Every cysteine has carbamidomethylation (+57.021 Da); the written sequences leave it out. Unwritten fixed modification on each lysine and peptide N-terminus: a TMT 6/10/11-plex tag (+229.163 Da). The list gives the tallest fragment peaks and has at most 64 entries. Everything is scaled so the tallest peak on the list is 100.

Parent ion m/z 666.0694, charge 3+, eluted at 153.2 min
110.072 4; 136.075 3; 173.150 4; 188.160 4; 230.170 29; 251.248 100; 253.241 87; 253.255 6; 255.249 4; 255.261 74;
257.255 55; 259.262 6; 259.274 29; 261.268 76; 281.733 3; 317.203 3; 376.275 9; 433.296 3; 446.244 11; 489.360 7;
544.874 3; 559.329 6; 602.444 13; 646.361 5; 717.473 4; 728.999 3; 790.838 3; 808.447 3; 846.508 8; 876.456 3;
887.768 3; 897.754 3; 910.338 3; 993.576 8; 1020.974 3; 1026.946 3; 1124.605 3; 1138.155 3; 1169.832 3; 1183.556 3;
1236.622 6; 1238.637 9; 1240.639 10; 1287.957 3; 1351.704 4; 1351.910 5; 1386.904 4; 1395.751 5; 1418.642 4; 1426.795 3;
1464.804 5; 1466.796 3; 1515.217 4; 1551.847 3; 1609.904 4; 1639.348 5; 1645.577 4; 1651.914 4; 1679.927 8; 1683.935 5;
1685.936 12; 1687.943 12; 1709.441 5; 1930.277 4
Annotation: 376.275 (y1 +K), 489.360 (y2 +L), 602.444 (y3 +I), 717.473 (y4 +D), 846.508 (y5 +E), 993.576 (y6 +F), 317.203 (b1 +S), 446.244 (b2 +E), 559.329 (b3 +I), 646.361 (b4 +S), 230.170 (intact tag)
Assignment: SEISKFEDILK
Confidence: strong
Modifications: only the fixed ones
Molecular formula: C83[13C]12H157N16[15N]3O26
Protein's organism: Mytilus galloprovincialis
Measured neutral mass: 1995.186 Da
Residues whose order the peaks leave open: none

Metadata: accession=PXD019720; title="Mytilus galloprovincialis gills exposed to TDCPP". The material is from Mytilus galloprovincialis. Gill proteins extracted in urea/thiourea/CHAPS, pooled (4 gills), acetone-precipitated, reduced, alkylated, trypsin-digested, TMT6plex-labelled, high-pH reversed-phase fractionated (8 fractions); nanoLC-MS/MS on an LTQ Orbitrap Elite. Conditions of this sample: run type: fraction series; material: gills; mixed conditions: control, solvent control (acetone) and TDCPP 10 µg/L at 7 and 28 days; extract: high pH reversed-phase peptide fraction; fraction: fraction 5. Proteolytic enzyme: trypsin. Mass spectrometer: LTQ Orbitrap Elite.